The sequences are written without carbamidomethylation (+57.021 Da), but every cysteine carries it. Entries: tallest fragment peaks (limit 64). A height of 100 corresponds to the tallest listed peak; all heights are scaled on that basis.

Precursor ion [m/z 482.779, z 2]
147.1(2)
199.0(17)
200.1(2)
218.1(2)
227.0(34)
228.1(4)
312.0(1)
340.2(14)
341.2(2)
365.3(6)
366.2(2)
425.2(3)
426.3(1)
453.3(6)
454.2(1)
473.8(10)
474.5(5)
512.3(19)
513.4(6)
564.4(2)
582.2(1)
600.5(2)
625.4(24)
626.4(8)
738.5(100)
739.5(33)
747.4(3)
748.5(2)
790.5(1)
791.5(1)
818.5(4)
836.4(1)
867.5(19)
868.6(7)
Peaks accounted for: 147.1 (y1), 199.0 (a2), 227.0 (b2), 340.2 (b3), 425.2 (a4), 453.3 (b4), 454.2 (b4 iso1), 473.8 (precursor-H2O²⁺), 512.3 (y4), 513.4 (y4 iso1), 625.4 (y5), 626.4 (y5 iso1), 738.5 (y6), 739.5 (y6 iso1), 818.5 (b7)
Top candidate: LLLIT[Phospho]AP[Oxidation]K (0.80); alternatively LLLFPSM[Oxidation]K (0.15)

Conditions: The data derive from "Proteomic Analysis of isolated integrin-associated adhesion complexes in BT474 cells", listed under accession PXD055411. Sample from Homo sapiens. Recorded for this sample: strain: BT474; material: isolated integrin-associated adhesion complexes. Instrument used: LTQ FT. Fragment m/z values are accurate only to about 0.5.